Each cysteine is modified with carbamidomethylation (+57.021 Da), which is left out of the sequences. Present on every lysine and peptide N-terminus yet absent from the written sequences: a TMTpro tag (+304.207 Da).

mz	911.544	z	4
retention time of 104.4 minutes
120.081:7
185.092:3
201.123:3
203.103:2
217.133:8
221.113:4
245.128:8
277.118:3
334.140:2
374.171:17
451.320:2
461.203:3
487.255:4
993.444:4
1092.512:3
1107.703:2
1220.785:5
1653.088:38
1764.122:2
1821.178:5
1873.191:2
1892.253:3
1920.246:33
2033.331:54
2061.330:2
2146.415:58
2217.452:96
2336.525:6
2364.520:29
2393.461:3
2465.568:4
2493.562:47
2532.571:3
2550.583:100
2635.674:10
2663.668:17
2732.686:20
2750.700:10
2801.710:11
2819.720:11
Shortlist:
  KQELLKPAVILAFEGISSPFEIVTT - 99%
Elemental formula: C152[13C]21H283N31[15N]6O46 | Intensity explained: 95% | Bonds covered: 14 of 24 | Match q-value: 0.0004
Fragment assignments: {"2550.583": "b15", "2217.452": "b12", "2146.415": "b11", "2033.331": "b10", "2493.562": "b14", "1653.088": "b6", "1920.246": "b9", "2364.520": "b13", "2732.686": "b17-H2O", "2663.668": "b16", "374.171": "internal PFE", "2819.720": "b18-H2O", "2750.700": "b17", "2635.674": "a16", "245.128": "internal PF", "217.133": "internal PF-CO", "120.081": "imm(F)", "2336.525": "a13", "1821.178": "b8", "1220.785": "b5", "487.255": "internal PFEI", "221.113": "y2", "2465.568": "a14", "277.118": "internal FE", "201.123": "internal IS", "1892.253": "a9", "185.092": "internal SP", "2532.571": "b15-H2O", "461.203": "internal SPFE", "1107.703": "b4", "334.140": "internal FEG", "203.103": "y2-H2O"}

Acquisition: The biological source of the sample is Rattus norvegicus. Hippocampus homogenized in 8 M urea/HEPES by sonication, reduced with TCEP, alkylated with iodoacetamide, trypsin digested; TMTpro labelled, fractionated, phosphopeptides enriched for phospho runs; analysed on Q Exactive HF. Experimental condition: material: hippocampus; time: young adult (8 weeks old at start); tmt mix: ethanol gavage and water gavage rats; fraction: 20. For digestion, trypsin was used. The spectra were recorded on Q Exactive HF.